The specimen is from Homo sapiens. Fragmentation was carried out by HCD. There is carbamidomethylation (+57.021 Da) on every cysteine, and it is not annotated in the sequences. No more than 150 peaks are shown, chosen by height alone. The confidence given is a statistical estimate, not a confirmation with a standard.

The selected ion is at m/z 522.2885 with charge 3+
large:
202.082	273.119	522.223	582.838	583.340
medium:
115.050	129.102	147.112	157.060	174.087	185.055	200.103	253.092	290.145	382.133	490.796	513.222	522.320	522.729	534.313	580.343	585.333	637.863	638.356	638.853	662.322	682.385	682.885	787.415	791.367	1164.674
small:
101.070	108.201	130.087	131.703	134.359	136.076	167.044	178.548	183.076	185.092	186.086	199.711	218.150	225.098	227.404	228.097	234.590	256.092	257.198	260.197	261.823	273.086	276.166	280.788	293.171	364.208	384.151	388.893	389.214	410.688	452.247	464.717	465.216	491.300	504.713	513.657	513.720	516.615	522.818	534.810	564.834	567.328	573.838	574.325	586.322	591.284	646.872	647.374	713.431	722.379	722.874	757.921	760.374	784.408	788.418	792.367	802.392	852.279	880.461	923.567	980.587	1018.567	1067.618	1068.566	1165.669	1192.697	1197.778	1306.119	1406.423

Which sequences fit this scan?
SNAQPSGPLKPVGNAK (very high, 99%)

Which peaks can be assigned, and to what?
147.112 y1 +K, 218.150 y2 +A, 389.214 y4 +GN, 585.333 y6 +PV, 293.171 y6++, 713.431 y7 +K, 923.567 y9 +PL, 980.587 y10 +G, 490.796 y10++, 1067.618 y11 +S, 534.313 y11++, 1164.674 y12 +P, 582.838 y12++, 646.872 y13++ +Q, 682.385 y14++ +A, 202.082 b2 +SN, 273.119 b3 +A, 129.102 y1-H2O, 130.087 y1-NH3, 573.838 y12-H2O++, 574.325 y12-NH3++, 637.863 y13-H2O++, 638.356 y13-NH3++, 185.055 b2-NH3, 256.092 b3-NH3, 384.151 b4-NH3, 174.087 a2, 516.615 p-NH3+++, 185.092 int(PS), 186.086 int(NA), 200.103 int(AQ), 452.247 int(PSGPL), 580.343 int(PSGPLK), 101.070 imm(Q), 491.300 y10++ isotope, 534.810 y11++ isotope, 583.340 y12++ isotope, 638.853 y13-NH3++ isotope, 647.374 y13++ isotope, 682.885 y14++ isotope, 1165.669 y12 isotope